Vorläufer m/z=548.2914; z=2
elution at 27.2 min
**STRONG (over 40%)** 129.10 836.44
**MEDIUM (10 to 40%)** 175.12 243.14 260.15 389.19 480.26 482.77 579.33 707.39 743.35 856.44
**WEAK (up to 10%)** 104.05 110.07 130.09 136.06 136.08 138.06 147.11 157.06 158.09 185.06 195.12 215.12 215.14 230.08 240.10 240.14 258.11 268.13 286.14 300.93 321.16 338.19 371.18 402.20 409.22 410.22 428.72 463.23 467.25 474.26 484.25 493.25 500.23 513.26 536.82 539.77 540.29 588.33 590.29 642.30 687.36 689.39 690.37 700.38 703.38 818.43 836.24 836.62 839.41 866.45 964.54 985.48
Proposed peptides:
#1 MKEQVAAYR, firm
PTMs: none
Elemental formula: C47H78N14O14S
Theoretical neutral mass: 1094.5543 Da
Error: +12.8 ppm
Intensity explained: 52%
Bonds covered: 8 of 8
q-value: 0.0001
Order taken from the database: none
Ion assignments: 104.05 M immonium, 136.08 Y immonium, 158.09 y1-NH3, 175.12 y1, 240.10 EQ-H2O internal, 258.11 EQ internal, 260.15 b2, 321.16 y2-NH3, 338.19 y2, 371.18 b3-H2O, 389.19 b3, 409.22 y3, 463.23 y4-NH3, 474.26 y8-NH3 2+, 480.26 y4, 482.77 y8 2+, 500.23 b4-NH3, 539.77 prec-NH3 2+, 579.33 y5, 687.36 b6, 690.37 y6-NH3, 707.39 y6, 818.43 y7-H2O, 836.44 y7, 964.54 y8

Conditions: Experimental condition: material: bacterial cells; medium: meat simulation medium; time: exponential growth phase. Digestion enzyme: trypsin. Fragmentation by HCD; spectra measured on Q Exactive HF-X.